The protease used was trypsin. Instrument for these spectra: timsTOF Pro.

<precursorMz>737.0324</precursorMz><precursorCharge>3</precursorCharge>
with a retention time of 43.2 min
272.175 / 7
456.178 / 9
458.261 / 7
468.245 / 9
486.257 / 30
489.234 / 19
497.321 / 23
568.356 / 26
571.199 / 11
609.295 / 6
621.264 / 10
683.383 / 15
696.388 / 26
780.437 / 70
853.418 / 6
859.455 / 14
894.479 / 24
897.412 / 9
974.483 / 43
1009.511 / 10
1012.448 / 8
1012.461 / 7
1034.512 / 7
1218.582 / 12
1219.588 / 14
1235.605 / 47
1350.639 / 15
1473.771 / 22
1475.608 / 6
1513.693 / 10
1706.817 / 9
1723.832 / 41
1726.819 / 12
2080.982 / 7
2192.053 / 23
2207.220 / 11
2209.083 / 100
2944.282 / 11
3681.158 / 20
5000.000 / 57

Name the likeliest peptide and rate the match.
1. KDELPIYDPEDNPDAPKPR (99%)

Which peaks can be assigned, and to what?
272.18 [y(2)], 458.26 [a(4)], 468.25 [b(4)-H2O], 486.26 [b(4)], 489.23 [internal-PIYD], 497.32 [y(4)], 568.36 [y(5)], 609.30 [y(11)-H2O^2], 683.38 [y(6)], 696.39 [b(6)], 780.44 [y(7)], 853.42 [y(15)-H2O^2], 859.46 [b(7)], 894.48 [y(8)], 974.48 [b(8)], 1009.51 [y(9)], 1218.58 [y(11)-NH3], 1219.59 [y(11)-NH3 isotope], 1235.61 [y(11)], 1350.64 [y(12)], 1513.69 [y(13)], 1706.82 [y(15)-NH3], 1723.83 [y(15)], 2080.98 [y(18)], 2209.08 [precursor]

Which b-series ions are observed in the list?
b4, b6, b7 and b8.

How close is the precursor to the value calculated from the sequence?
The mass error is +2.5 ppm, as the calculated m/z is 737.0306.